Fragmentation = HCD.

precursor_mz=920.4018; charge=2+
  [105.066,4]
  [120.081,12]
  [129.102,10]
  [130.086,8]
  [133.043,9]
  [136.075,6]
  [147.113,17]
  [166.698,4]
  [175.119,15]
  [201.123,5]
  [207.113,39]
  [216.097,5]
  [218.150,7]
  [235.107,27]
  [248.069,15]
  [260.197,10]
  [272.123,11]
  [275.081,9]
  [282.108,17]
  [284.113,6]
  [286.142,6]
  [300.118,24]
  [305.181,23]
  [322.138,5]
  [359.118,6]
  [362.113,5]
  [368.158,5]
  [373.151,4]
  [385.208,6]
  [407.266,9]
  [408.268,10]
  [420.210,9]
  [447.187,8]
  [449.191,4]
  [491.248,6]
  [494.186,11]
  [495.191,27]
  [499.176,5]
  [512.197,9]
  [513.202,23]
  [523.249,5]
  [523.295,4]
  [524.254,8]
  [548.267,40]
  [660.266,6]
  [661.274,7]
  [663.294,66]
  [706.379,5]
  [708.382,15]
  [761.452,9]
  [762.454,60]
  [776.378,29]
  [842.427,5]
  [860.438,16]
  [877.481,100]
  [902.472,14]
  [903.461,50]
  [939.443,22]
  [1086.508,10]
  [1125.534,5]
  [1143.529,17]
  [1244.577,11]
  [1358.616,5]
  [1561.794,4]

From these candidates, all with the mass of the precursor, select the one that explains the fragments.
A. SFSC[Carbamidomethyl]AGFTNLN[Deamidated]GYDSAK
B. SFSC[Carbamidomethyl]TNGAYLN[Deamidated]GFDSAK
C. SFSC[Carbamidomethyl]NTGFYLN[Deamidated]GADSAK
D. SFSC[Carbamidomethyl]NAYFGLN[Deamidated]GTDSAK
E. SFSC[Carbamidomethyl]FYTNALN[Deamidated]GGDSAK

Option C. Count the b and y ions that match: 7 for A, 9 for B, 15 for C, 8 for D and 7 for E.

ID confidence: very high
Peak assignments:
  120.081 immonium F
  129.102 y1-H2O
  130.086 y1-NH3
  133.043 immonium C(cam)
  136.075 immonium Y
  147.113 y1
  201.123 y2-NH3
  207.113 a2
  218.150 y2
  235.107 b2
  305.181 y3
  322.138 b3
  359.118 int N[Deamidated]GAD
  362.113 int SC[Carbamidomethyl]N
  368.158 int GFY
  420.210 y4
  491.248 y5
  548.267 y6
  663.294 y7
  776.378 y8
  939.443 y9
  1086.508 y10
  1143.529 y11
  1244.577 y12
  1358.616 y13